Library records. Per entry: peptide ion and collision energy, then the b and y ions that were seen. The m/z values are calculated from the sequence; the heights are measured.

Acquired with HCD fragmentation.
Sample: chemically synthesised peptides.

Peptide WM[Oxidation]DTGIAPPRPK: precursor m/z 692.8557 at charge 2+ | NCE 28
147.113/0.02 "y1"
244.166/0.05 "y2"
334.122/0.21 "b2"
400.267/0.01 "y3"
449.149/0.10 "b3"
468.785/0.02 "y9^2"
497.319/0.05 "y4"
526.298/0.02 "y10^2"
550.197/0.05 "b4"
571.277/0.03 "b10^2"
594.372/1.00 "y5"
599.816/0.11 "y11^2"
607.218/0.04 "b5"
665.409/0.47 "y6"
720.302/0.12 "b6"
778.493/0.08 "y7"
791.339/0.18 "b7"
835.515/0.23 "y8"
888.392/0.01 "b8"
936.562/0.17 "y9"
1051.589/0.41 "y10"
1141.546/0.04 "b10"
1198.625/0.03 "y11"
1238.599/0.01 "b11"

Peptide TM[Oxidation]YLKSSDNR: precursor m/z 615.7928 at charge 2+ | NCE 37
175.119/0.12 "y1"
249.090/0.54 "b2"
289.162/1.00 "y2"
353.678/0.09 "y6^2"
410.220/0.08 "y7^2"
412.154/0.33 "b3"
491.221/0.12 "y4"
491.751/0.09 "y8^2"
565.269/0.03 "y9^2"
578.253/0.73 "y5"
706.348/0.81 "y6"
819.432/0.50 "y7"
982.495/0.54 "y8"

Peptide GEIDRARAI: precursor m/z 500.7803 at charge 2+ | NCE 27
132.102/0.07 "y1"
187.071/0.18 "b2"
203.139/0.11 "y2"
293.693/1.00 "y5^2"
300.155/0.04 "b3"
351.206/0.11 "y6^2"
399.714/0.39 "b7^2"
407.748/0.86 "y7^2"
430.277/0.14 "y4"
435.233/0.11 "b8^2"

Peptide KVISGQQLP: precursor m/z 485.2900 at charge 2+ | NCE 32
116.071/1.00 "y1"
228.171/0.03 "b2"
229.155/0.10 "y2"
307.187/0.16 "b6^2"
341.255/0.17 "b3"
357.213/0.03 "y3"
371.216/0.07 "b7^2"
427.758/0.02 "b8^2"
428.287/0.04 "b4"
613.367/0.20 "b6"
741.425/0.45 "b7"
854.509/0.19 "b8"

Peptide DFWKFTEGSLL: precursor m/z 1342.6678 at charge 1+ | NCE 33
245.186/0.02 "y2"
263.103/0.28 "b2"
389.239/0.02 "y4"
449.182/0.75 "b3"
518.282/0.03 "y5"
577.277/0.19 "b4"
619.330/0.05 "y6"
724.345/1.00 "b5"
766.398/0.06 "y7"
825.393/0.34 "b6"
894.493/0.35 "y8"
954.436/0.19 "b7"
1011.457/0.07 "b8"
1080.572/0.11 "y9"
1098.489/0.10 "b9"
1211.573/0.08 "b10"
1227.641/0.02 "y10"

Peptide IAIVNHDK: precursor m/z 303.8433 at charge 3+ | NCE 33
147.113/0.21 "y1"
185.128/0.41 "b2"
262.140/0.54 "y2"
306.659/0.05 "y5^2"
399.199/1.00 "y3"
513.242/0.73 "y4"
612.310/0.82 "y5"
725.394/0.06 "y6"

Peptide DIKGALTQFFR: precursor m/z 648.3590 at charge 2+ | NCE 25
175.119/0.03 "y1"
229.118/0.03 "b2"
322.187/0.02 "y2"
357.213/0.04 "b3"
414.235/0.05 "b4"
469.256/0.03 "y3"
485.272/0.08 "b5"
534.303/1.00 "y9^2"
590.846/0.58 "y10^2"
597.314/0.04 "y4"
598.356/0.06 "b6"
698.362/0.14 "y5"
811.446/0.12 "y6"
882.483/0.06 "y7"
939.505/0.51 "y8"
1067.600/0.06 "y9"

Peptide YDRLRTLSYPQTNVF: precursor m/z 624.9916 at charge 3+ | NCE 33
166.086/0.26 "y1"
265.155/0.06 "y2"
503.277/0.07 "b8^2"
584.809/0.66 "b9^2"
633.336/0.05 "b10^2"
697.365/0.48 "b11^2"
747.889/0.20 "b12^2"
804.910/1.00 "b13^2"
854.444/0.07 "b14^2"
855.452/0.02 "y14^2"

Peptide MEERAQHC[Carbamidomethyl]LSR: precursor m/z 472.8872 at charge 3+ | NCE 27
175.119/0.03 "y1"
261.090/0.08 "b2"
262.151/0.05 "y2"
268.136/0.03 "y4^2"
336.666/0.17 "y5^2"
373.169/0.03 "b6^2"
375.235/0.17 "y3"
436.214/0.02 "y7^2"
441.698/0.15 "b7^2"
514.264/0.09 "y8^2"
521.713/0.09 "b8^2"
535.266/0.41 "y4"
546.234/0.01 "b4"
578.255/0.02 "b9^2"
578.786/0.61 "y9^2"
617.271/0.03 "b5"
621.771/0.02 "b10^2"
643.307/1.00 "y10^2"
672.325/0.10 "y5"
745.330/0.18 "b6"
882.389/0.03 "b7"

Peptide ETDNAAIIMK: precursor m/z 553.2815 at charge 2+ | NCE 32
147.113/0.86 "y1"
231.098/0.10 "b2"
278.153/1.00 "y2"
391.237/0.87 "y3"
504.321/0.56 "y4"
531.205/0.03 "b5"
575.359/0.92 "y5"
646.396/0.57 "y6"
760.439/0.30 "y7"
875.466/0.54 "y8"
976.513/0.09 "y9"

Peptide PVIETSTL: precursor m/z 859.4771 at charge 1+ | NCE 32
197.128/1.00 "b2"
233.150/0.09 "y2"
310.213/0.47 "b3"
320.182/0.03 "y3"
421.229/0.04 "y4"
439.255/0.53 "b4"
540.303/0.22 "b5"
550.272/0.03 "y5"
627.335/0.09 "b6"
663.356/0.02 "y6"
728.383/0.03 "b7"

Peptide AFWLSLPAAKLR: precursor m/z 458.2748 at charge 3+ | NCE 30
175.119/0.06 "y1"
219.113/0.12 "b2"
288.203/0.03 "y2"
328.216/0.81 "y6^2"
384.758/0.11 "y7^2"
405.192/0.05 "b3"
416.298/0.03 "y3"
428.274/0.15 "y8^2"
484.816/0.27 "y9^2"
487.335/0.10 "y4"
558.372/0.11 "y5"
577.856/0.10 "y10^2"
655.425/1.00 "y6"
768.509/0.10 "y7"
855.541/0.46 "y8"
968.625/0.06 "y9"

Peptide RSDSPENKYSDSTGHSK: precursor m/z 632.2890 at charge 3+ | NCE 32
147.113/0.06 "y1"
234.145/0.24 "y2"
272.130/0.04 "b5^2"
359.167/0.31 "b3"
371.204/0.04 "y3"
428.225/0.06 "y4"
446.199/0.54 "b4"
457.720/0.04 "b8^2"
491.217/0.06 "y9^2"
529.273/0.06 "y5"
539.252/0.48 "b9^2"
543.252/0.04 "b5"
555.265/0.11 "y10^2"
582.768/0.11 "b10^2"
612.286/0.13 "y11^2"
616.305/0.31 "y6"
640.281/0.15 "b11^2"
672.295/0.89 "b6"
725.334/0.04 "y13^2"
731.332/0.20 "y7"
762.832/0.04 "b14^2"
768.850/0.07 "y14^2"
786.338/0.65 "b7"
818.364/1.00 "y8"
831.361/0.17 "b15^2"
874.877/0.07 "b16^2"
914.433/0.31 "b8"
981.427/0.81 "y9"
1109.522/0.06 "y10"
1223.565/0.04 "y11"

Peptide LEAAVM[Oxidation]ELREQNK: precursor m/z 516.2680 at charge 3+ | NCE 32
147.113/0.12 "y1"
243.134/0.53 "b2"
261.156/0.11 "y2"
314.171/0.07 "b3"
389.214/0.01 "y3"
394.225/0.03 "y6^2"
458.746/0.02 "y7^2"
518.257/0.03 "y4"
532.264/0.22 "y8^2"
581.798/0.24 "y9^2"
617.316/0.28 "y10^2"
643.824/0.01 "b11^2"
652.835/1.00 "y11^2"
674.358/0.09 "y5"
717.356/0.38 "y12^2"
787.442/0.11 "y6"
916.485/0.17 "y7"
1063.520/0.12 "y8"
1162.589/0.03 "y9"